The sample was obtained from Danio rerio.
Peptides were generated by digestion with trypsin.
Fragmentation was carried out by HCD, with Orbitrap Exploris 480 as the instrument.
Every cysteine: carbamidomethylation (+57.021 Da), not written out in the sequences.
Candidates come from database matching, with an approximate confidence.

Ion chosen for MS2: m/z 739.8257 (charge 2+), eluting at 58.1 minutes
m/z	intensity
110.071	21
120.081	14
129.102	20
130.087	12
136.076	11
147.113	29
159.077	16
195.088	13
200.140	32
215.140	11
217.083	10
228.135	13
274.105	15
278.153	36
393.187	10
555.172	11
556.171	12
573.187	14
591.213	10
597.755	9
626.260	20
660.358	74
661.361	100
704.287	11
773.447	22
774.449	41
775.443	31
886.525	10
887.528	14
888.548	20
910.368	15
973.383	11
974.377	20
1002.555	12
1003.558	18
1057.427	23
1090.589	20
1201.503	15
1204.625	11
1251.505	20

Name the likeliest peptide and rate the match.
  NIGHFDCEIDMK	confident

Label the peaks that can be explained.
110.07  imm(H)
120.08  imm(F)
129.10  y1-H2O
130.09  y1-NH3
147.11  y1
200.14  a2
228.14  b2
278.15  y2
393.19  y3
597.76  y9++
626.26  y10++
910.37  y7
973.38  b8
1057.43  y8
1201.50  b10
1251.51  y10

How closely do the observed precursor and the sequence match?
Computed m/z 739.8238, giving +2.6 ppm error.

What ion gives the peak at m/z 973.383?
m/z 973.383 is due to b8, that is, the first 8 residues (NIGHFDCE), charge 1+.

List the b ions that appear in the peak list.
b2, b8 and b10.

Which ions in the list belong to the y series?
y1, y2, y3, y7, y8, y9 and y10.